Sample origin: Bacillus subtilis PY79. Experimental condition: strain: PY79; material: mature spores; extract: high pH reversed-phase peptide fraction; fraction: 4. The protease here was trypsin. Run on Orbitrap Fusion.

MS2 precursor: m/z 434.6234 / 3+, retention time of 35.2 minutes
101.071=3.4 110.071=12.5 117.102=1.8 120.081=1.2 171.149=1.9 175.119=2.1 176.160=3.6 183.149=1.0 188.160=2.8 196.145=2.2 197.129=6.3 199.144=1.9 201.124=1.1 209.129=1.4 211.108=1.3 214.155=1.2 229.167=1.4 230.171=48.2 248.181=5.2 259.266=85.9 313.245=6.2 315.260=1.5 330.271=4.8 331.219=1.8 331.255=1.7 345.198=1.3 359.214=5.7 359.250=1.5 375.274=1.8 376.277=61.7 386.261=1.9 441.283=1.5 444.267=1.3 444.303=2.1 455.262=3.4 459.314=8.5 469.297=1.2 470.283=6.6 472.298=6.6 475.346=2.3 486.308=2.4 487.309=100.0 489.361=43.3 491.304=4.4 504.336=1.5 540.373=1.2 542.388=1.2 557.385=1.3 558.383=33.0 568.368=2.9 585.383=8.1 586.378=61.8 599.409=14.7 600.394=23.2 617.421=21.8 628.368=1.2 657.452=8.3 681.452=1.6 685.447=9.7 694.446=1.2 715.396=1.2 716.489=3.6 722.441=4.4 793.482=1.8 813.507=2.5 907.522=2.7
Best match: K(tmt)EVVQLK(tmt) 0.80 or (tmt)-KEVVQLK(tmt) 0.05
Precursor neutral mass: 1300.848 Da
What each peak is, assuming the first: Imm-Q (101.071), internal VV-CO (171.149), internal VV (199.144), whole tag (230.171), a1 (330.271), y1-NH3 (359.250), y1 (376.277), a2 (459.314), b2-H2O (469.297), b2-NH3 (470.283), b2 (487.309), y2 (489.361), a3 (558.383), b3-H2O (568.368), b3 (586.378), y3-H2O (599.409), y3-NH3 (600.394), y3 (617.421), a4 (657.452), b4 (685.447), y4 (716.489), b5 (813.507)